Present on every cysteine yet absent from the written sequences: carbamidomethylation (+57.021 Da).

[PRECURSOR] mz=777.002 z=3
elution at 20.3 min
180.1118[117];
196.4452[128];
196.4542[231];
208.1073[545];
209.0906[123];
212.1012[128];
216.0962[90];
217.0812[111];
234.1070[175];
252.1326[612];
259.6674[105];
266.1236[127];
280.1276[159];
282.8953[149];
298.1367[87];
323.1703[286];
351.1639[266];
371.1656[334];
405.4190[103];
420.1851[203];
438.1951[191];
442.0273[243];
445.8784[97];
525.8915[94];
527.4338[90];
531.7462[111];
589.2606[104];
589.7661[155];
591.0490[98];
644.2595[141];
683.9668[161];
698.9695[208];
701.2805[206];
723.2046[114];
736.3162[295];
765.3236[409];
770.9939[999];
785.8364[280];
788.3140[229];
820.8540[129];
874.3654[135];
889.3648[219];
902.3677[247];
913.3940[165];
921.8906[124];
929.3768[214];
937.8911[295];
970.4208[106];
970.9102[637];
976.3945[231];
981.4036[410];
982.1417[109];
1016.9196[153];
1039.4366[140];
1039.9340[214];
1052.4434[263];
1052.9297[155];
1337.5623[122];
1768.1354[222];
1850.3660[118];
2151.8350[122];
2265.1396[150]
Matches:
1. QPAASAGDRPEDSASTSGSADHQS 99%
Modified residues: none
Chemical formula: C90H141N31O42
Monoisotopic mass: 2327.9850 Da
Intensity explained: 55%
Bond coverage: 12 of 23
Taxon: Sparus aurata
Precursor neutral mass: 2327.984 Da
Stretches of unproven order: Q1-P2, G7-A14, S19-D21, Q23-S24
Fragment ions:
* 770.9939 = precursor-H2O 3+
* 970.9102 = b21-H2O 2+
* 208.1073 = b2-H2O
* 981.4036 = y20 2+
* 371.1656 = y3
* 937.8911 = y19 2+
* 351.1639 = b4-NH3
* 1052.4434 = y22 2+
* 902.3677 = y18 2+
* 976.3945 = y10
* 788.3140 = y8
* 889.3648 = y9
* 1039.9340 = b22-NH3 2+
* 929.3768 = y19-NH3 2+
* 701.2805 = y7
* 438.1951 = b5-NH3
* 234.1070 = y2
* 913.3940 = b20-H2O 2+
* 280.1276 = b3-NH3
* 1016.9196 = y21 2+
* 644.2595 = y6
* 1039.4366 = b22-H2O 2+
* 266.1236 = HQ internal
* 209.0906 = b2-NH3
* 531.7462 = b11-H2O 2+
* 217.0812 = y2-NH3
* 589.2606 = b12-H2O 2+
* 216.0962 = y2-H2O

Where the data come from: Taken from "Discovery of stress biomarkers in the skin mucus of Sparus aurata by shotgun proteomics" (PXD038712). The biological material was derived from Sparus aurata. Enzyme: trypsin. Tandem mass spectra were obtained on Q Exactive.